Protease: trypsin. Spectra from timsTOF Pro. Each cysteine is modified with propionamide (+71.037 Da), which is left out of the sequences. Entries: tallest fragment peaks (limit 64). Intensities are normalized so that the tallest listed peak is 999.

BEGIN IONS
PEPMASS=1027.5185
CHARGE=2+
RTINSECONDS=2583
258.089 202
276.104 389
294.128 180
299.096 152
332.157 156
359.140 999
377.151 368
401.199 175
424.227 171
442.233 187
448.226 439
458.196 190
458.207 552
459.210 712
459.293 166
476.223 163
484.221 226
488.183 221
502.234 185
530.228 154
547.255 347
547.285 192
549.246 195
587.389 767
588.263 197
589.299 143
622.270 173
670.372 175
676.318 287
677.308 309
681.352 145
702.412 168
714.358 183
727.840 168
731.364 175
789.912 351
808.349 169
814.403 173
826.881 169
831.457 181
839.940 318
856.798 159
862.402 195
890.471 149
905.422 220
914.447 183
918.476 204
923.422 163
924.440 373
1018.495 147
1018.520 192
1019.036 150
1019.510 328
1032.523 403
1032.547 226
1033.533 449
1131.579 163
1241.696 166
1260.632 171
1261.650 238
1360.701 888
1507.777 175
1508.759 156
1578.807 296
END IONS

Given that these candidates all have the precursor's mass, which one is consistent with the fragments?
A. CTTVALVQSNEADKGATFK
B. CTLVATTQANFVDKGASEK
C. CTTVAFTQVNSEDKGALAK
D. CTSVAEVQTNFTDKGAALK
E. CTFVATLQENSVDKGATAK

(C)

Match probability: 0.99
Assigned peaks: {"459.293": "y5", "587.389": "y6", "702.412": "y7", "831.457": "y8", "918.476": "y9", "1032.523": "y10", "1131.579": "y11", "1360.701": "y13", "1507.777": "y14", "1578.807": "y15", "789.912": "y15++", "276.104": "b2", "377.151": "b3", "476.223": "b4", "547.255": "b5", "923.422": "b8", "826.881": "b15++", "862.402": "b16++", "258.089": "b2-H2O", "359.140": "b3-H2O", "458.207": "b4-H2O", "676.318": "b6-H2O", "905.422": "b8-H2O", "1018.520": "p-H2O++", "1033.533": "y10 13C"}